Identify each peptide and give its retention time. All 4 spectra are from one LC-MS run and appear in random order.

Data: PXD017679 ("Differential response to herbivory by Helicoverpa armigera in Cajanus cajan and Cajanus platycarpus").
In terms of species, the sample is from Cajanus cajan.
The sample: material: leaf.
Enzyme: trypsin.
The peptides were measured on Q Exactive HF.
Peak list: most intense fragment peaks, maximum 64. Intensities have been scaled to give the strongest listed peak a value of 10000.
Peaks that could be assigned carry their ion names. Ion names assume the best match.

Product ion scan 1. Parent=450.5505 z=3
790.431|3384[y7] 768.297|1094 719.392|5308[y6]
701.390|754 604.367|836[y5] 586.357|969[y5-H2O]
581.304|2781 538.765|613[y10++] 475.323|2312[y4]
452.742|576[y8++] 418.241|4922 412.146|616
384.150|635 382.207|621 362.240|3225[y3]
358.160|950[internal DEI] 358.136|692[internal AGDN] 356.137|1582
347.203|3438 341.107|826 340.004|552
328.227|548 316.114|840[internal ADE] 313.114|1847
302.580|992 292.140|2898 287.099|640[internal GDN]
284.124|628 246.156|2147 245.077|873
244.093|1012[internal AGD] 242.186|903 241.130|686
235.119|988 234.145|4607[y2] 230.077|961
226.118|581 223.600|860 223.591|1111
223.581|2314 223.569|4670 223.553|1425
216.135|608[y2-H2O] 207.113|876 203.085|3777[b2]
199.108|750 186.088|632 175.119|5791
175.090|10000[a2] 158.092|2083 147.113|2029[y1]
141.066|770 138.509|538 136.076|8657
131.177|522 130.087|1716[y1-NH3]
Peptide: AMAGDNADEIKSK - firm
tR = 25.5 min

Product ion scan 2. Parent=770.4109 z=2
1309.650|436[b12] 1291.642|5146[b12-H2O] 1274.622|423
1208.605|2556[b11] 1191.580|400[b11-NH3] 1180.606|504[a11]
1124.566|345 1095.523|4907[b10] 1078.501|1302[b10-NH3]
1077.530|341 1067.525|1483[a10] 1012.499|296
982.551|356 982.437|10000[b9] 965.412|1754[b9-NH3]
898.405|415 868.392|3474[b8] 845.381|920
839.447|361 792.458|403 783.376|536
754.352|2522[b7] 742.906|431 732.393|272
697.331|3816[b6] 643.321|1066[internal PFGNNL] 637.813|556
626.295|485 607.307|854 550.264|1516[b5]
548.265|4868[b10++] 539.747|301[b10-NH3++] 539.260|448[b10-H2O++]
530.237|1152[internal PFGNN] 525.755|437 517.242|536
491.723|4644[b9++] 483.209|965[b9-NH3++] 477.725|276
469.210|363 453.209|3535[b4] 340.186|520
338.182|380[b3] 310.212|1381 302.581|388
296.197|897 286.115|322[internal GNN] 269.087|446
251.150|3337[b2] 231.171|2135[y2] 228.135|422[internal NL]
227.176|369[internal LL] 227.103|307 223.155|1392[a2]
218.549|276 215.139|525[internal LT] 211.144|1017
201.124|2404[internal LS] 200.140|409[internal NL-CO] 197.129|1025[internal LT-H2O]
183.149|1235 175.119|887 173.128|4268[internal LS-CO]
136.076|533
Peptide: HLSDPFGNNLLTVI - firm
tR = 108.8 min

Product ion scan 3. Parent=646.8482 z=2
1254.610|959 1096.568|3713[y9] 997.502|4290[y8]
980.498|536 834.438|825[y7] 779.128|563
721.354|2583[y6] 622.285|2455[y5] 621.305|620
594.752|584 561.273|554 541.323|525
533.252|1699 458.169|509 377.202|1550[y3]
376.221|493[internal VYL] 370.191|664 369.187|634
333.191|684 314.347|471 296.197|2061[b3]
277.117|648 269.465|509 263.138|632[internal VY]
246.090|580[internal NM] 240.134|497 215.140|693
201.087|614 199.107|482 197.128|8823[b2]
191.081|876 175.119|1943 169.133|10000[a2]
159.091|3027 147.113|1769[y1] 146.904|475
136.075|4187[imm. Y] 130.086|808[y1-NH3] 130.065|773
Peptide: PVVYLVNMTEK - firm
tR = 73.4 min

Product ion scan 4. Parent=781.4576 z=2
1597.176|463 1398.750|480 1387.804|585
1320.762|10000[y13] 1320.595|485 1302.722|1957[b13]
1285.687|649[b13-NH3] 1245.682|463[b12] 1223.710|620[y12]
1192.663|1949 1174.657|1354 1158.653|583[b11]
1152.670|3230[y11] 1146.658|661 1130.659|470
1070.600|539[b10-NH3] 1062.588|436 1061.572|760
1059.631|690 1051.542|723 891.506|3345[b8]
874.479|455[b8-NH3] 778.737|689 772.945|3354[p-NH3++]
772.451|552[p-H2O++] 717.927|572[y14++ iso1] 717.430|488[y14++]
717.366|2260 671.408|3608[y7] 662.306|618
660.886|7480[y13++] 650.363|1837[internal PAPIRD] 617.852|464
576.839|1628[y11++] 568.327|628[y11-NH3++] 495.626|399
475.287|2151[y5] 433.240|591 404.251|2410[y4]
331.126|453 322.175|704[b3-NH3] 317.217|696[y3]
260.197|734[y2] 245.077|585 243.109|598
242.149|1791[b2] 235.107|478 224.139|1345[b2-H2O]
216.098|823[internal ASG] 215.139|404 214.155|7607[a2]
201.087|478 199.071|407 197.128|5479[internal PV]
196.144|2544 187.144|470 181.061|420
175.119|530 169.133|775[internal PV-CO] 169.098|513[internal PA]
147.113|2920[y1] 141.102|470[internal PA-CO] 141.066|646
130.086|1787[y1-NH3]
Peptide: QLPAPIRDPVASGLK - firm
tR = 65.5 min